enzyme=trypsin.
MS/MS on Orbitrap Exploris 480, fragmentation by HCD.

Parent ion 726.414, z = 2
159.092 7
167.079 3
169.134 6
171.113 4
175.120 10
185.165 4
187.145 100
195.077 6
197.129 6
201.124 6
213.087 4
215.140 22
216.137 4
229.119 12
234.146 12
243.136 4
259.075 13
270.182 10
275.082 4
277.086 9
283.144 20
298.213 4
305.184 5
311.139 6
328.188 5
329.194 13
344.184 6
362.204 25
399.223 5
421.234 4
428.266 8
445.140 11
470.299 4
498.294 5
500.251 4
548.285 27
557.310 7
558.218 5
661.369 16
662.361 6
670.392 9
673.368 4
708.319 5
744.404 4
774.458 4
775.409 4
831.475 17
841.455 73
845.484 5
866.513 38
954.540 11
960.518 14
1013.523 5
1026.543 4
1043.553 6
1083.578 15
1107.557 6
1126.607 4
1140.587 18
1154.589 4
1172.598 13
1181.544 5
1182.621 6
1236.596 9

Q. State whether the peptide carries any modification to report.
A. Nope.

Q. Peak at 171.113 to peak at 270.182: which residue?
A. Spacing 99.069 -> valine (V), residue mass 99.068.

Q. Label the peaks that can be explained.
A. 175.120 [y(1)+], 673.368 [y(7)+], 744.404 [y(8)+], 841.455 [y(9)+], 421.234 [y(9)++], 954.540 [y(10)+], 1083.578 [y(11)+], 171.113 [b(2)+], 270.182 [b(3)+], 498.294 [b(5)+], 470.299 [a(5)+], 328.188 [VVE internal]

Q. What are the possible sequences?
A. LGVVELPAGASPVSR - near certain
Likely also present: TIEM(ox)EGLLWGASK [z=2] - 215.140 [b(2)+], 234.146 [y(2)+], 305.184 [y(3)+], 344.184 [b(3)+], 362.204 [y(4)+], 548.285 [y(5)+], 661.369 [y(6)+], 774.458 [y(7)+], 831.475 [y(8)+], 960.518 [y(9)+], 1107.557 [y(10)+], 1236.596 [y(11)+]